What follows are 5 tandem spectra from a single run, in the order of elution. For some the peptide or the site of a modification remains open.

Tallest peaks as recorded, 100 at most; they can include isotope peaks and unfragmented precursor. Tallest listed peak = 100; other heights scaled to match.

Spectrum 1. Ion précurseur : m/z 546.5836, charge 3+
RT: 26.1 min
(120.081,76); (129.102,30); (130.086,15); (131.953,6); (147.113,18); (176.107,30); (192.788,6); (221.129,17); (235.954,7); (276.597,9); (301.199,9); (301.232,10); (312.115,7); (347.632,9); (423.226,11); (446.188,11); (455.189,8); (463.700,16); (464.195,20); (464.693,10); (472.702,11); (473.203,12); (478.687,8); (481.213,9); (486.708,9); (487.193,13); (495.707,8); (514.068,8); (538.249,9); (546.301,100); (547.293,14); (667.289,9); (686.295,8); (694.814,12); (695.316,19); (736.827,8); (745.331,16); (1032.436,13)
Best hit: FTNNKNHNEDFEK isolated at M+1 0.99
Molecular formula: C70H101N21O25 | Share of listed intensity explained: 43% | Bond coverage: 7 of 12 | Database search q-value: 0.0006 | From protein: Lipopolysaccharide-assembly (PBR_1887, D8DUY1) | Position in protein: 96-108
Fragment ions: y1 = 147.11, y3 = 423.23, y4 = 538.25, y5 = 667.29, y8 = 1032.44, y11++ = 694.81, y12++ = 745.33, y1-H2O = 129.10, y1-NH3 = 130.09, y11-NH3++ = 686.30, b12-H2O++ = 736.83, a2 = 221.13, imm(F) = 120.08, y11++ isotope = 695.32

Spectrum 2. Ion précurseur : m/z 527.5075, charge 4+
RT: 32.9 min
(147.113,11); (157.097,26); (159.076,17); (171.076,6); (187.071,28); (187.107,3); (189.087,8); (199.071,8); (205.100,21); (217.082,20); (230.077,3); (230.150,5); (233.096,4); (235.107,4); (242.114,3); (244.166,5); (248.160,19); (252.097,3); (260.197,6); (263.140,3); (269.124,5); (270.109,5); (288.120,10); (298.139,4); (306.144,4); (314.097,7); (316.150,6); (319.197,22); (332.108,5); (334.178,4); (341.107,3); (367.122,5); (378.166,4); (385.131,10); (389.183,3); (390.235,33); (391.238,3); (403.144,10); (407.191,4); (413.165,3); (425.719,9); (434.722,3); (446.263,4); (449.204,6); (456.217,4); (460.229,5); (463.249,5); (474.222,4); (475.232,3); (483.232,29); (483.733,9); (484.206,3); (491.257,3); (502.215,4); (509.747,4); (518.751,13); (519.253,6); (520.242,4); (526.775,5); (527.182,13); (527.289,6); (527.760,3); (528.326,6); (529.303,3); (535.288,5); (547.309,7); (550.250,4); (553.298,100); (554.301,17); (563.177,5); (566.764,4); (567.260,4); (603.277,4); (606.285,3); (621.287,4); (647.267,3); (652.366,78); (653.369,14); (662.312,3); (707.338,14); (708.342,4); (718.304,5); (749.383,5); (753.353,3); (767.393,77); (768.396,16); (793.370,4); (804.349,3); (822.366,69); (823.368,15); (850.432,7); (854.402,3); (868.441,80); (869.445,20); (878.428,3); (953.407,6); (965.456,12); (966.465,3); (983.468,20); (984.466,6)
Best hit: no reliable match

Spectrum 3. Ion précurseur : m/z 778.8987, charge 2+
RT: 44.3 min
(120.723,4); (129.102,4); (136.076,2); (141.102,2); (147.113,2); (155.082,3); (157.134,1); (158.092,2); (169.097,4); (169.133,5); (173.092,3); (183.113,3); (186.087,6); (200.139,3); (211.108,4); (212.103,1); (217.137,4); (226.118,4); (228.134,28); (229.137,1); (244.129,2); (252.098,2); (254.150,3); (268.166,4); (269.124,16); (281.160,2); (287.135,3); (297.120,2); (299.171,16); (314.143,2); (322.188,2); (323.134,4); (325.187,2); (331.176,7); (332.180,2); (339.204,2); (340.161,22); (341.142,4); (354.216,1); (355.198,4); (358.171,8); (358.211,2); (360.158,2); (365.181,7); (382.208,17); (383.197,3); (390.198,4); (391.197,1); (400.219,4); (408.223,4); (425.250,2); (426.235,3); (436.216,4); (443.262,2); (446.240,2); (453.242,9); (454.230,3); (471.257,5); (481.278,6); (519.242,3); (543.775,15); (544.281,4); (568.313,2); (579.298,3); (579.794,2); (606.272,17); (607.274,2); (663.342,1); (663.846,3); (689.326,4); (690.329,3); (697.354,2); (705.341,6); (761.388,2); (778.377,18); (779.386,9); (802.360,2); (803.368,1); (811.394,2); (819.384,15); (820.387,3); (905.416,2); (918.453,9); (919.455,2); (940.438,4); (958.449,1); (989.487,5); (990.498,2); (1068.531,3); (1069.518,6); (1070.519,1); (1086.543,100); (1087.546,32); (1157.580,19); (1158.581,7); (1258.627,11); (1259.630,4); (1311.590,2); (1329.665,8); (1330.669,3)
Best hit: INATAPAVNVSENEK 0.75
Fragment ions: y1 = 147.11, y3 = 390.20, y4 = 519.24, y5 = 606.27, y6 = 705.34, y7 = 819.38, y8 = 918.45, y9 = 989.49, y10 = 1086.54, y10++ = 543.78, y11 = 1157.58, y11++ = 579.30, y12 = 1258.63, y13 = 1329.67, b2 = 228.13, b3 = 299.17, b4 = 400.22, b5 = 471.26, b6 = 568.31, y1-H2O = 129.10, y7-NH3 = 802.36, y10-H2O = 1068.53, y10-NH3 = 1069.52, b2-NH3 = 211.11, b3-H2O = 281.16, b4-H2O = 382.21, b5-H2O = 453.24, b5-NH3 = 454.23, a2 = 200.14, a5 = 443.26, internal-AP-CO = 141.10, internal-AT-H2O = 155.08, internal-NA-CO = 158.09, internal-AP = 169.10, internal-AT = 173.09, internal-NA = 186.09, internal-ATA-H2O = 226.12, internal-ATA = 244.13, internal-PAV = 268.17, internal-NAT-H2O = 269.12, internal-NAT = 287.14, internal-APAV = 339.20, internal-NATA = 358.17, internal-PAVNV = 481.28, b2 isotope = 229.14, y3 isotope = 391.20, y10++ isotope = 544.28, y11++ isotope = 579.79, y5 isotope = 607.27, y7-NH3 isotope = 803.37, y7 isotope = 820.39, y8 isotope = 919.46, y9 isotope = 990.50, y10-NH3 isotope = 1070.52, y10 isotope = 1087.55, y11 isotope = 1158.58, y12 isotope = 1259.63, y13 isotope = 1330.67

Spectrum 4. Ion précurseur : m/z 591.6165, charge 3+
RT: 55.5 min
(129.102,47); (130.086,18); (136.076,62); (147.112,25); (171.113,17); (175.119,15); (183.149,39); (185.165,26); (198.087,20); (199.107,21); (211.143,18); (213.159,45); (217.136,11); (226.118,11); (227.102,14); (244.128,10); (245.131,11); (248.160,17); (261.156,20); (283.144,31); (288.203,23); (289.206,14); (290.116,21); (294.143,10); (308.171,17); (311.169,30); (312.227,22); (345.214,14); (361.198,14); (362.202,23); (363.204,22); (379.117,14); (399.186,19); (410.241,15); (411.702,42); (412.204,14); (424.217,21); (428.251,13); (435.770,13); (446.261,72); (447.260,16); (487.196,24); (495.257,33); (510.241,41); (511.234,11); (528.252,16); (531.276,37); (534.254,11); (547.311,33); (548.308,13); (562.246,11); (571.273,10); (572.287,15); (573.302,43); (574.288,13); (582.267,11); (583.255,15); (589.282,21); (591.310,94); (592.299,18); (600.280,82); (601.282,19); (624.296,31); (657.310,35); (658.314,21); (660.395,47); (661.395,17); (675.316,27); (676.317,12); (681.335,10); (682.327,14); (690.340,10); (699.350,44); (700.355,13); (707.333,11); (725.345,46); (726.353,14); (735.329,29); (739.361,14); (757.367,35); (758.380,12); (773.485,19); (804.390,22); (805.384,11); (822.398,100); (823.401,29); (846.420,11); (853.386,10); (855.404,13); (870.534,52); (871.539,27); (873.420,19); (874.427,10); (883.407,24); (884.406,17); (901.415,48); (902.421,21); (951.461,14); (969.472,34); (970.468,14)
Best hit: FYLN[Deamidated]SAC[Carbamidomethyl]AHVTYPTK 0.35
Fragment ions: y1 = 147.11, y2 = 248.16, y3 = 345.21, y10++ = 574.29, y12++ = 675.32, b3 = 424.22, y1-H2O = 129.10, y1-NH3 = 130.09, y14-H2O++ = 804.39, a2 = 283.14, imm(Y) = 136.08

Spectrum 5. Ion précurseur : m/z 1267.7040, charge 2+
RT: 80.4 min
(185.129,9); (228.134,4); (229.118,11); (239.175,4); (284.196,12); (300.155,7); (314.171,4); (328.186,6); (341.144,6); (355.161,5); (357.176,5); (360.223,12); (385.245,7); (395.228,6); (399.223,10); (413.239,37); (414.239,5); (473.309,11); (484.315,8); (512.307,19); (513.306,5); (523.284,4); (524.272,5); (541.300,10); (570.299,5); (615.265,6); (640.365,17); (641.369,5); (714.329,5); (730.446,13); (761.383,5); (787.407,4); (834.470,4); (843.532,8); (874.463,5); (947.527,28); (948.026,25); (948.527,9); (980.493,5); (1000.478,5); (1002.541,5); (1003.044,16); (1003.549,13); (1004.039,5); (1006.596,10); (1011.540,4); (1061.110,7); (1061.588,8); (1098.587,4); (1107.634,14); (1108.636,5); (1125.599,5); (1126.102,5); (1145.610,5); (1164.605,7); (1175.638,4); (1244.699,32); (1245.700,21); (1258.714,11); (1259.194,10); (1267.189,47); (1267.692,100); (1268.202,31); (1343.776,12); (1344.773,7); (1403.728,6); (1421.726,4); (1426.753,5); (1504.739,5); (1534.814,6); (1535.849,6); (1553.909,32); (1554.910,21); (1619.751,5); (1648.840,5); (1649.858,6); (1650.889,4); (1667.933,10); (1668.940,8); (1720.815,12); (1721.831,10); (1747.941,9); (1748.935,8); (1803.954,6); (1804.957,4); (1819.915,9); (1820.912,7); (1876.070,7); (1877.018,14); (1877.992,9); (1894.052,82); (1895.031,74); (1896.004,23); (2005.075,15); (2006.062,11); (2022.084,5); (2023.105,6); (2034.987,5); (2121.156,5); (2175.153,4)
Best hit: LAVEVQPENPIVHTYLGTVLNVK isolated at M+1 0.99
Molecular formula: C116H189N29O34 | Share of listed intensity explained: 57% | Bond coverage: 15 of 22 | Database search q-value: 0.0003 | From protein: Putative tetratricopeptide repeat domain protein (PBR_1916, D8DZ11) | Position in protein: 319-341
Fragment ions: y3 = 360.22, y4 = 473.31, y7 = 730.45, y8 = 843.53, y9 = 1006.60, y10 = 1107.63, y11 = 1244.70, y12 = 1343.78, y14 = 1553.91, y15 = 1667.93, y15++ = 834.47, y17 = 1894.05, y17++ = 947.53, y18 = 2022.08, y18++ = 1011.54, y19 = 2121.16, y19++ = 1061.11, y20++ = 1125.60, b2 = 185.13, b3 = 284.20, b4 = 413.24, b5 = 512.31, b6 = 640.37, b9 = 980.49, b13 = 1426.75, b16 = 1803.95, y15-NH3 = 1650.89, y17-H2O = 1876.07, y17-NH3 = 1877.02, y18-NH3 = 2005.08, y18-H2O++ = 1002.54, y18-NH3++ = 1003.04, b4-H2O = 395.23, a4 = 385.25, a5 = 484.32, parent-NH3++ = 1258.71, internal-VQ = 228.13, internal-VE = 229.12, internal-AVE = 300.16, internal-VEV = 328.19, internal-PEN = 341.14, internal-QPE = 355.16, internal-EVQ = 357.18, internal-AVEV = 399.22, b4 isotope = 414.24, b5 isotope = 513.31, b6 isotope = 641.37, y17++ isotope = 948.03, y17++ 2nd isotope = 948.53, y18-NH3++ isotope = 1003.55, y10 isotope = 1108.64, y20++ isotope = 1126.10, y11 isotope = 1245.70, y12 isotope = 1344.77, y14 isotope = 1554.91, y15 isotope = 1668.94, b16 isotope = 1804.96

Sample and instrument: Source species: Segatella baroniae B14. Protein extraction, SDS-PAGE, in-gel tryptic digest, STAGE tips; nano-LC (C18, 110 min gradient) on Q Exactive HF-X, label-free quantification with MaxQuant. Recorded for this sample: strain: B14; material: cells; medium: M2-B. Enzymatic digestion was performed using trypsin. Fragmentation used: HCD.